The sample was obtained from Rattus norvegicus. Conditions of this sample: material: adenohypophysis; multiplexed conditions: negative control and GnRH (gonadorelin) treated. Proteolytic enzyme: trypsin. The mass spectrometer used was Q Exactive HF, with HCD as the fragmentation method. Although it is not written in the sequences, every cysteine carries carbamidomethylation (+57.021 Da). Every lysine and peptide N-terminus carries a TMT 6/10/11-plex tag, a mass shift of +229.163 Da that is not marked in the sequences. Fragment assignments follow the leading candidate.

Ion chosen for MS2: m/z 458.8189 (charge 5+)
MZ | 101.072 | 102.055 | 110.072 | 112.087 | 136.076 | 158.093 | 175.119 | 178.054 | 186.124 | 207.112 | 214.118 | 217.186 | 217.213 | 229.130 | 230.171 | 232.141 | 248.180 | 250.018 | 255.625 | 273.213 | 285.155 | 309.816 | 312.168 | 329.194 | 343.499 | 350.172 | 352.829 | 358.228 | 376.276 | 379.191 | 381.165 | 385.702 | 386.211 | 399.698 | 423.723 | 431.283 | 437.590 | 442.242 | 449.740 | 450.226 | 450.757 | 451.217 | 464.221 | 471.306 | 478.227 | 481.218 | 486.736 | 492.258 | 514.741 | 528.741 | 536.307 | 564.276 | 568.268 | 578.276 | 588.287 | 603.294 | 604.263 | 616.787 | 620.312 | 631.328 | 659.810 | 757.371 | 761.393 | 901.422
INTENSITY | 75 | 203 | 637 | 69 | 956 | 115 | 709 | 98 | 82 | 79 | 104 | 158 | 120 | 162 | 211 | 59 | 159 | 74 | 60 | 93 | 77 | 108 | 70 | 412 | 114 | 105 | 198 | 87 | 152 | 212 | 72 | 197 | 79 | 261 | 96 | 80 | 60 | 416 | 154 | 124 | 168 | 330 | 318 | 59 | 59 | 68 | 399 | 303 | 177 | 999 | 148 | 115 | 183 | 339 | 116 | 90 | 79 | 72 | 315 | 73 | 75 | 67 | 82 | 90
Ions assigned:
  101.072 imm(Q)
  102.055 imm(E)
  110.072 imm(H)
  112.087 imm(R-NH3)
  136.076 imm(Y)
  158.093 y1-NH3
  175.119 y1
  230.171 cleaved tag
  232.141 y2
  309.816 b5³⁺
  312.168 y3-NH3
  329.194 y3
  352.829 b6³⁺
  379.191 y6²⁺
  399.698 b4²⁺
  451.217 y8²⁺
  464.221 b5²⁺
  478.227 y9-NH3²⁺
  486.736 y9²⁺
  492.258 y4
  528.741 b6²⁺
  568.268 y10²⁺
  578.276 b7²⁺
  603.294 y5-NH3
  620.312 y5
  659.810 b8²⁺
  757.371 y6
  901.422 y8
Rank 1: RDCHEEVYAGSHQYPGR, probability 0.99
PTMs: only the fixed ones
Formula: C94[13C]4H145N30[15N]O31S
Error: +1.4 ppm
Backbone bonds with an ion: 12 of 16
Protein match: Golgi resident protein GCP60 (Acbd3, Q7TNY6)
Species: Rattus norvegicus
Measured neutral mass: 2289.058 Da